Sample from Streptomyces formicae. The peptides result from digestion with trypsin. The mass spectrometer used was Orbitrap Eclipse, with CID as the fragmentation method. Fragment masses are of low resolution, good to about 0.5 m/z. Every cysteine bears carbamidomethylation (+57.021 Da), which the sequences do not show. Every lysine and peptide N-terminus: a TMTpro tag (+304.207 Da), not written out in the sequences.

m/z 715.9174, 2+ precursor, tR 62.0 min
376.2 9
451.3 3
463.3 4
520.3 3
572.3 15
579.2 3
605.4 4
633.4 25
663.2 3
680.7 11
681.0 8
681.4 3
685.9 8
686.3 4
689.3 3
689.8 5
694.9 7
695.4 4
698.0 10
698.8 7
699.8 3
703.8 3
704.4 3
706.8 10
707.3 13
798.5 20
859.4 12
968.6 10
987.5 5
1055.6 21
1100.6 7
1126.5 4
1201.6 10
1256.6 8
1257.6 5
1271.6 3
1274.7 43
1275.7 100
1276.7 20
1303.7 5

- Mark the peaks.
  572.3  y5+
798.5  y7+
968.6  y9+
1055.6  y10+
376.2  b1+
463.3  b2+
520.3  b3+
633.4  b4+
859.4  b6+
987.5  b7+
1100.6  b8+
1256.6  b10+
605.4  a4+
706.8  precursor-H2O++
1257.6  b10+ isotope

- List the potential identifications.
  ASGLPEQIGVR
Match confidence: 99%

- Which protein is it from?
  Polyketide cyclase (KY5_6658, A0A291QJJ2), residues 27 to 37.

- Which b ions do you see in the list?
  b1, b2, b3, b4, b6, b7, b8 and b10.

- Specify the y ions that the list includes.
  y5, y7, y9 and y10.